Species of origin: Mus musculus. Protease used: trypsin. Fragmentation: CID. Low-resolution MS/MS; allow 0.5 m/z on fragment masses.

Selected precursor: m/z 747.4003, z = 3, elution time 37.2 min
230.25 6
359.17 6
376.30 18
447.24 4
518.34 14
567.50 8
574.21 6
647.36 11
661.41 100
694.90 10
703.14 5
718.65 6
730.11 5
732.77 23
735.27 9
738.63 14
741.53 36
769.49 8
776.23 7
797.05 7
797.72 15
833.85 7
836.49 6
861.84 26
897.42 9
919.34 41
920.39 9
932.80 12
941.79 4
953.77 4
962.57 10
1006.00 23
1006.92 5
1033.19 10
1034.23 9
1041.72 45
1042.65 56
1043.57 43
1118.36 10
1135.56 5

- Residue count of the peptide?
  Its length is 14 residues.

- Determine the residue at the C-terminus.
  The residue is lysine (K).

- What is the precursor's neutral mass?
  2239.179 Da. Working: subtract the proton mass 1.00728 from the m/z, then multiply by 3.

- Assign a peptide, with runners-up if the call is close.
  1. (+229.16)-SQEETDSTK(+229.16)EEAAK(+229.16) 0.99

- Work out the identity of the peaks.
  359.17 (y(1)-NH3), 376.30 (y(1)), 447.24 (y(2)), 518.34 (y(3)), 567.50 (y(6)(2+)), 574.21 (b(3)), 647.36 (y(4)), 661.41 (y(8)(2+)), 732.77 (b(9)(2+)), 741.53 (precursor-H2O(3+)), 769.49 (y(10)(2+)), 797.72 (b(10)(2+)), 833.85 (y(11)(2+)), 861.84 (b(11)(2+)), 897.42 (b(12)(2+)), 919.34 (b(6)), 920.39 (b(6)+i), 932.80 (b(13)(2+)), 962.57 (y(13)(2+))

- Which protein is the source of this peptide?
  Secretogranin-3 (Scg3, P47867), residues 365 to 378.